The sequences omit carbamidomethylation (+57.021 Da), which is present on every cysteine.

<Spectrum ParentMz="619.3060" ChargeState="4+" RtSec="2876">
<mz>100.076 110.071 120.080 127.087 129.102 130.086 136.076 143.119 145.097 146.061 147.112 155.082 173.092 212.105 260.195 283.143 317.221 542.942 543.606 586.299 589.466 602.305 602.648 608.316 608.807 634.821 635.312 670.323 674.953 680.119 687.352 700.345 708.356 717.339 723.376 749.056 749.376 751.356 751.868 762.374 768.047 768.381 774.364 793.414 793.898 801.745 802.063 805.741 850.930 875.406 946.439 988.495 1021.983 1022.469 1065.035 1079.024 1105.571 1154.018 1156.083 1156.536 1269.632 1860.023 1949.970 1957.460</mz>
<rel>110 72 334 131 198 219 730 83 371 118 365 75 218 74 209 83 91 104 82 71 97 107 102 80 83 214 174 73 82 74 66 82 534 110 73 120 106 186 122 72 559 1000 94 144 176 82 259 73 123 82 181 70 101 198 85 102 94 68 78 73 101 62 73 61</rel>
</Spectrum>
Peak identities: 147.11: y1 +K | 260.20: y2 +L | 1105.57: y8 | 634.82: y9(2+) +Y | 708.36: y10(2+) +F | 793.41: y12(2+) +GI | 850.93: y13(2+) +D | 768.05: y18(3+) | 801.75: y19(3+) +T | 173.09: b2 +AT | 946.44: b9 | 129.10: y1-H2O | 130.09: y1-NH3 | 155.08: b2-H2O | 212.11: b3-H2O | 145.10: a2 | 120.08: immonium F | 136.08: immonium Y | 768.38: y18(3+) M+1
Possible identities:
* ATGPRQYDGIFYEFRSYYLK (prob. 99%)
Mods: none
Molecular formula: C117H164N28O32
Precursor mass error: -4.7 ppm
Cleavages seen: 10 of 19
Measured neutral mass: 2473.195 Da
Order not shown by the fragments: G3-Y7, E13-Y18

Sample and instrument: The sample analysed here came from Homo sapiens. The fragmentation method was HCD.